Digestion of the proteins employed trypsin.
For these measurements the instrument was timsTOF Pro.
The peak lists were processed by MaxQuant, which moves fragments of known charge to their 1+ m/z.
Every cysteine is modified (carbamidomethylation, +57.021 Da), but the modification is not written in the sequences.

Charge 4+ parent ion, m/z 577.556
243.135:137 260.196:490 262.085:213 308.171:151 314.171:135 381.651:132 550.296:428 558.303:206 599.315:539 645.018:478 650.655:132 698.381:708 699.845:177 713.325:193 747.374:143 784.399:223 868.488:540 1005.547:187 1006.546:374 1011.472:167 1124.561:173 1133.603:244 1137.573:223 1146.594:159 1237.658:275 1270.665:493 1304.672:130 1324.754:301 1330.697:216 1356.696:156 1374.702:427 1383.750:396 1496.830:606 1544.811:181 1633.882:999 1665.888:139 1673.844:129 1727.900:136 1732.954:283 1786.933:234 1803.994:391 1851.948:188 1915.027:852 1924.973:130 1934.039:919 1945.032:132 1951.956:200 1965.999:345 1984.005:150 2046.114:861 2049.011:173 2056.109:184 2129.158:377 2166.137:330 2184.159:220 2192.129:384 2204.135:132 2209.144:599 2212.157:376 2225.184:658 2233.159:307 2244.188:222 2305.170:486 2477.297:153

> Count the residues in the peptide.
Peptide length = 20 residues.

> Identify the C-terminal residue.
K, lysine.

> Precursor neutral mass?
(m/z − 1.00728) × 4 = 2306.195 Da.

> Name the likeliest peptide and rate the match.
NM(+15.99)LEAVHIIHQHGIVHSDLK 99%

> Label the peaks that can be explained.
243.135 [internal LE]; 260.196 [y(2)]; 262.085 [b(2)]; 308.171 [internal AVH]; 314.171 [internal LEA]; 558.303 [y(10)-H2O(2+)]; 599.315 [y(5)]; 645.018 [y(17)(3+)]; 698.381 [y(6)]; 747.374 [b(7)-CH4SO]; 868.488 [y(8)]; 1005.547 [y(9)]; 1133.603 [y(10)]; 1270.665 [y(11)]; 1383.750 [y(12)]; 1496.830 [y(13)]; 1633.882 [y(14)]; 1732.954 [y(15)]; 1803.994 [y(16)]; 1915.027 [y(17)-H2O]; 1984.005 [b(18)-CH4SO]; 2046.114 [y(18)]; 2129.158 [y(19)-CH4SO]